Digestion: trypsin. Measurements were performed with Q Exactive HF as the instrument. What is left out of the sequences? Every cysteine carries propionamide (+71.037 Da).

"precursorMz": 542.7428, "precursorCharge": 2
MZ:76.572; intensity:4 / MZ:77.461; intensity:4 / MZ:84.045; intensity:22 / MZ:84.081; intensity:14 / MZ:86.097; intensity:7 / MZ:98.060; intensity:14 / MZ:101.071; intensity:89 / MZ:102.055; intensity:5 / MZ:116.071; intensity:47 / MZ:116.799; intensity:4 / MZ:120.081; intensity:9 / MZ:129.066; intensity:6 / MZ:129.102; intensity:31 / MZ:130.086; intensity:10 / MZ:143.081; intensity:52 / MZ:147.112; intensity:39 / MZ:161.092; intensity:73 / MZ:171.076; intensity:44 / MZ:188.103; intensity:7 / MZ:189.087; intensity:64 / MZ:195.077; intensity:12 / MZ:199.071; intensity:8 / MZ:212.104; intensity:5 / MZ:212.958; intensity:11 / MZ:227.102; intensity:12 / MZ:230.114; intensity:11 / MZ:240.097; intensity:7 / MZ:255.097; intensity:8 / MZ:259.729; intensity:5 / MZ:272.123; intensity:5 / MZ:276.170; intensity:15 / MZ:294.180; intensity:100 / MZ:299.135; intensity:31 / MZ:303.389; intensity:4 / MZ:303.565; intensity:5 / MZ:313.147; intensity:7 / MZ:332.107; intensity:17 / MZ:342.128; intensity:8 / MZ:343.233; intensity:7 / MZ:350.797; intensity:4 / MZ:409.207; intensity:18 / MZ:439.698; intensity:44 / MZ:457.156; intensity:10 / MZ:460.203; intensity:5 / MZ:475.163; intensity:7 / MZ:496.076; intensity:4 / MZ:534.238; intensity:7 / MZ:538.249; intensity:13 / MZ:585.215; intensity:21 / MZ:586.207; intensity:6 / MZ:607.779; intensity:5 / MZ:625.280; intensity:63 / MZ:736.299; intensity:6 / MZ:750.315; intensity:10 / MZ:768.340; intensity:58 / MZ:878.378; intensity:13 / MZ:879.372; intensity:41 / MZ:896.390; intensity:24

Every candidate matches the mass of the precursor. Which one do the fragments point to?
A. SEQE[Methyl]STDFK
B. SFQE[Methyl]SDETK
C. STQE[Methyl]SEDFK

Candidate C. b and y ion matches: 3 for A, 1 for B and 10 for C.

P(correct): 90%
What each peak is: 84.05: imm(E-H2O), 84.08: imm(K-NH3), 101.07: imm(Q), 102.06: imm(E), 120.08: imm(F), 129.10: y1-H2O, 130.09: y1-NH3, 147.11: y1, 161.09: a2, 171.08: b2-H2O, 189.09: b2, 212.10: internal-TQ-H2O, 230.11: internal-TQ, 272.12: internal-QE[Methyl], 276.17: y2-H2O, 294.18: y2, 299.14: b3-H2O, 313.15: y5(2+), 332.11: internal-SED, 409.21: y3, 439.70: y7-H2O(2+), 460.20: b4, 475.16: internal-E[Methyl]SED, 538.25: y4, 625.28: y5, 768.34: y6, 879.37: y7-NH3, 896.39: y7